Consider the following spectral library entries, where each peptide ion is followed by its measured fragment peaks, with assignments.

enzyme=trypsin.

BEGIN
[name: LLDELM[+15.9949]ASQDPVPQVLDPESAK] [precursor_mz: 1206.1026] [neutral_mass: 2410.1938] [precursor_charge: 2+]
129.10;8 <y1-H2O>
174.16;8
230.11;9
252.11;5
305.18;7 <y3>
358.16;9 <internal LDE>
385.23;6
457.24;6
471.25;11 <b4>
505.20;6 <internal DELM[+15.9949]>
531.28;66 <y5>
549.20;6
553.30;19 <internal PQVLD>
570.33;7
584.33;5 <b5>
600.35;6
618.28;7
646.30;20 <y6>
667.37;5 <b6-CH4SO>
689.32;7
731.36;8 <b6>
749.42;7
759.39;17 <y7>
800.47;6
802.40;9 <b7>
858.46;11 <y8>
1028.58;5
1068.51;7
1083.57;100 <y10>
1114.51;6 <b10-H2O>
1132.52;15 <b10>
1143.60;12
1214.64;30
1279.69;49 <y12>
1313.71;30
1373.77;5
1394.71;14 <y13>
1426.79;11
1554.85;7
1624.87;18
END
Probability: 99%